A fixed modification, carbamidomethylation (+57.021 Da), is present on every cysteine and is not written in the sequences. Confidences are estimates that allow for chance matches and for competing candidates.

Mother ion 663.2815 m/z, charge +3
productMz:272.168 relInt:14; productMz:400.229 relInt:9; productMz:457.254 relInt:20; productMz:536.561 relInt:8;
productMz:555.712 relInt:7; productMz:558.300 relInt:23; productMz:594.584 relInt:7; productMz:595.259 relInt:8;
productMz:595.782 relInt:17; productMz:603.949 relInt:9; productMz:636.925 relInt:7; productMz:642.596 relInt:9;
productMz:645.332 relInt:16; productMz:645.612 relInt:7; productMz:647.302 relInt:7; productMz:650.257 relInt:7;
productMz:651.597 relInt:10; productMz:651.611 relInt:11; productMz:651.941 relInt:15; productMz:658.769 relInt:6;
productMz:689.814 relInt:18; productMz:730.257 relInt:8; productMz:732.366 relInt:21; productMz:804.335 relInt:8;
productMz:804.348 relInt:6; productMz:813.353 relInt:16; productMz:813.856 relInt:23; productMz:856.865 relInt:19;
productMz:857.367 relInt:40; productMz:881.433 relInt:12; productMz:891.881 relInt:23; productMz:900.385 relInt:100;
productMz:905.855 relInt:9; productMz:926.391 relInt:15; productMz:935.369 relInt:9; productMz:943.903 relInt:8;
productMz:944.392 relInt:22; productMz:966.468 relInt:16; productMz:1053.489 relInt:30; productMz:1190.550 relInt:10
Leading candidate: TSSSSCSTHSSFSSTGQPR [very strong]
Formula: C77H122N26O34S
Error: -5.6 ppm
Fragment matches: 272.17 = y2, 400.23 = y3, 457.25 = y4, 558.30 = y5, 595.78 = y11^2+, 645.33 = y6, 689.81 = y13^2+, 732.37 = y7, 804.35 = y15-H2O^2+, 813.35 = y15^2+, 813.86 = y15^2+ M+1, 856.87 = y16^2+, 891.88 = y17-NH3^2+, 900.39 = y17^2+, 935.37 = b9, 943.90 = y18^2+, 966.47 = y9, 1053.49 = y10, 1190.55 = y11

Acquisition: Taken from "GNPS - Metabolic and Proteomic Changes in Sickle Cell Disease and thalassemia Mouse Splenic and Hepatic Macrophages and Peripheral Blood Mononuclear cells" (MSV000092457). In terms of species, the sample is from Mus musculus. Sample conditions: material: spleen macrophages; health: beta-thalassemia; genotype: Hbbth3/+ (heterozygous beta1/beta2 globin deletion). Digestion protease: trypsin. Acquired on timsTOF Pro 2.